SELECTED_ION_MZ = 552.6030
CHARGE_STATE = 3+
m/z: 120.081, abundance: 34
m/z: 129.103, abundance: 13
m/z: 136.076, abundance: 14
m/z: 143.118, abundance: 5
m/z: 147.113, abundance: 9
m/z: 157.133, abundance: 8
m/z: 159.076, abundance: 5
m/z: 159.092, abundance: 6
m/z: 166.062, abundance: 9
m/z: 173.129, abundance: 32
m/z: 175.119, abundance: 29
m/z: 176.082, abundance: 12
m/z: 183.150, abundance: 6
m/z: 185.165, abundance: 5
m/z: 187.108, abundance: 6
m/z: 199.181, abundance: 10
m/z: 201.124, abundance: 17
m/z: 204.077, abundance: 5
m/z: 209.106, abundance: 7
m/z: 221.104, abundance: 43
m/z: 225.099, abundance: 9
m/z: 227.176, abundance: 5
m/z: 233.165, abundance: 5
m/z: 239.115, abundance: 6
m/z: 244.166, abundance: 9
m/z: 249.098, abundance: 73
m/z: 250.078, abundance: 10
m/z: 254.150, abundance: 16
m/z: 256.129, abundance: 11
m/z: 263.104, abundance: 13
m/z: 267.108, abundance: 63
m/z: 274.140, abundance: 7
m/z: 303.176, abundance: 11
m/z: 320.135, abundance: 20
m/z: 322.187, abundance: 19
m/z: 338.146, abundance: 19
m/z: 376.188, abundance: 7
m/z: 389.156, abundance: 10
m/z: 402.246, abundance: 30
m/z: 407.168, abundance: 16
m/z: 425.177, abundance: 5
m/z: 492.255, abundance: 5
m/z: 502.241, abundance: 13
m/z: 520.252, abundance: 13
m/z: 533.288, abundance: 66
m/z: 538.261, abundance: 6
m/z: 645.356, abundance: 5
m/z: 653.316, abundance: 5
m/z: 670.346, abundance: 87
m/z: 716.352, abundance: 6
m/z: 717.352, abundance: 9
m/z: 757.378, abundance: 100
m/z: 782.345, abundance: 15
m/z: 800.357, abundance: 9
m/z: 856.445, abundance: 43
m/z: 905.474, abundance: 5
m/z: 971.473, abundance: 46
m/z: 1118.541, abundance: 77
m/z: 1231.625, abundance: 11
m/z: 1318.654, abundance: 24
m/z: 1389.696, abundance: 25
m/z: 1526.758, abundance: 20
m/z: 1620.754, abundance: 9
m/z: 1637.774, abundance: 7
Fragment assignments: 120.081 -> immonium F; 159.076 -> int(AS); 173.129 -> int(SI-28); 175.119 -> y1; 187.108 -> int(VS); 201.124 -> int(SI); 225.099 -> int(SH); 239.115 -> a2; 249.098 -> b2-18; 263.104 -> int(FD); 267.108 -> b2; 303.176 -> y2; 320.135 -> b3-18; 338.146 -> b3; 376.188 -> int(IFD); 402.246 -> y3; 407.168 -> b4-18; 425.177 -> b4; 520.252 -> b5-18; 533.288 -> y4; 538.261 -> b5; 653.316 -> y5-17; 670.346 -> y5; 757.378 -> y6; 782.345 -> b7-18; 800.357 -> b7; 856.445 -> y7; 971.473 -> y8; 1118.541 -> y9; 1231.625 -> y10; 1318.654 -> y11; 1389.696 -> y12; 1526.758 -> y13
Proposed sequence: EHASIFDVSHMVQR (prob. 0.99)
Formula: C71H110N22O22S
Error: -0.8 ppm
Intensity explained: 76%

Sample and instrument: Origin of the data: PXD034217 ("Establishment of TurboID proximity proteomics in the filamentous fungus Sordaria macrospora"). The sample comes from Sordaria macrospora. Recorded for this sample: material: mycelium; medium: Sordaria Westergaard's medium with 50 nM biotin and 40 mg/L arginine; time: 4 days growth; treatment: biotin boost 10 µM, 30 min; extract: biotin affinity purification (Strep-Tactin). Proteins were proteolysed with trypsin. Source instrument: Q Exactive HF. Peaks come from MaxQuant's processed lists, in which most multiply charged fragments are given as 1+.